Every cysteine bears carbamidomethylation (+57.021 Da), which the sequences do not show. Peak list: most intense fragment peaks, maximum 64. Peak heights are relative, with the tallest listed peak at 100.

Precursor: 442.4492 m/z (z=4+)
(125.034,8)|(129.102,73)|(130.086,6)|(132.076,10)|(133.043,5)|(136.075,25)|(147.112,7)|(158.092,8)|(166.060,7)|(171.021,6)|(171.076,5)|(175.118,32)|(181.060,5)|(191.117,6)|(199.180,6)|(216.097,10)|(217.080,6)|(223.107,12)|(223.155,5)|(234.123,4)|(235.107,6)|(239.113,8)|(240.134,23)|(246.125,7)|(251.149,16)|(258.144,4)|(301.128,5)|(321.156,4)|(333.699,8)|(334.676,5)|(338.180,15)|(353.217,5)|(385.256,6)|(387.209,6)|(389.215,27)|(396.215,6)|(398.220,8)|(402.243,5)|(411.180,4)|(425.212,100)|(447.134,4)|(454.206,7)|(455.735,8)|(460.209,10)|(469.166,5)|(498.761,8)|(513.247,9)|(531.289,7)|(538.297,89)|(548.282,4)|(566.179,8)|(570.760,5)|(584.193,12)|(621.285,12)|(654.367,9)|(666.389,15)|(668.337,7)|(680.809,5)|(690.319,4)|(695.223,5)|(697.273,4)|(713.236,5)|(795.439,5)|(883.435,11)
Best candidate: NCIHTDDDEKISYR as its M+1 isotope
Certainty: 0.75
Other candidates: N(deam)CIHTDDDEKISYR - 0.15
Either deamidation, or the instrument picked a heavier isotope.
Fragment assignments (top candidate): 425.212 = y3, 538.297 = y4, 175.118 = y1, 389.215 = y6-H2O++, 136.075 = Imm-Y, 240.134 = int EK-H2O, 251.149 = int IH, 338.180 = y2, 666.389 = y5, 621.285 = y10++, 460.209 = y11+++, 513.247 = y8++, 158.092 = y1-NH3, 398.220 = y6++, 455.735 = y7++, 239.113 = int HT, 333.699 = y5++, 217.080 = int TD, 795.439 = y6, 680.809 = y11-H2O++, 570.760 = y9++, 223.155 = int IH-CO, 469.166 = int HTDD, 133.043 = Imm-C(cam), 447.134 = int TDDD, 411.180 = int CIH, 258.144 = int EK, 321.156 = y2-NH3

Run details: The sample was taken from Homo sapiens. Sample conditions: material: colon mucosa biopsy; clinical group: rheumatoid arthritis, gastrointestinal healthy; method: label-free LC-MS/MS, Q Exactive Plus, positive DDA. Proteins were proteolysed with trypsin. The technique used to fragment the peptides was HCD.